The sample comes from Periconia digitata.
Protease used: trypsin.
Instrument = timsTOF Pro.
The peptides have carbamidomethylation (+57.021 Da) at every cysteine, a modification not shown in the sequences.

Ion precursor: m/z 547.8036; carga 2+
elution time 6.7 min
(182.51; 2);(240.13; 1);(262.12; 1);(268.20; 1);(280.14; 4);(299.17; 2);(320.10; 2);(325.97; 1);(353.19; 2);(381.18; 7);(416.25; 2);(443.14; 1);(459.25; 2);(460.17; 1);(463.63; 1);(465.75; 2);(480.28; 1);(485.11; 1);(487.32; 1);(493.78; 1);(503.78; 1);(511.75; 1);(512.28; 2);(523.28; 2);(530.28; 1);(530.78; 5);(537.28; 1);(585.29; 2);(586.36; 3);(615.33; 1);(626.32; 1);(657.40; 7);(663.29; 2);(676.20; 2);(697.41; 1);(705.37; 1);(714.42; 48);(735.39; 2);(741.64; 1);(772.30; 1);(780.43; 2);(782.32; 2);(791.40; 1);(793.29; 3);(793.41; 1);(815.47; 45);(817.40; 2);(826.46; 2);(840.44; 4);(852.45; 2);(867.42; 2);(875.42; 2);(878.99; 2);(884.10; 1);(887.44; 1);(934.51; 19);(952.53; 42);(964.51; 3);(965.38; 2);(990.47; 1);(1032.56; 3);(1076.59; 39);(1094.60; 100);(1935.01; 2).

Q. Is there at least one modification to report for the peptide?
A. No, nothing to report.

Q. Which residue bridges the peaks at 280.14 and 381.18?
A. Peak-to-peak difference 101.04; matches threonine (T), residue mass 101.05.

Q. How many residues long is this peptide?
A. 12 amino acid residues.

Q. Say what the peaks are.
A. {"y6": 586.36, "y7": 657.40, "y8": 714.42, "y9": 815.47, "y10": 952.53, "y11++": 512.28, "b3": 280.14, "b4": 381.18, "y10-H2O": 934.51, "y11-NH3++": 503.78, "a4": 353.19, "p": 1094.60, "int. GAVA": 299.17}

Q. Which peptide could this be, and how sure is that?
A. AAHTGAVAIAGR [0.99]

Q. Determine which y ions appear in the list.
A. y6, y7, y8, y9, y10 and y11.

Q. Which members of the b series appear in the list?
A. b3 and b4.

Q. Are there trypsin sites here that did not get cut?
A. No site was missed.

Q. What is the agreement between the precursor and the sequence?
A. By calculation the m/z is 547.8069, which means an error of -6.0 ppm.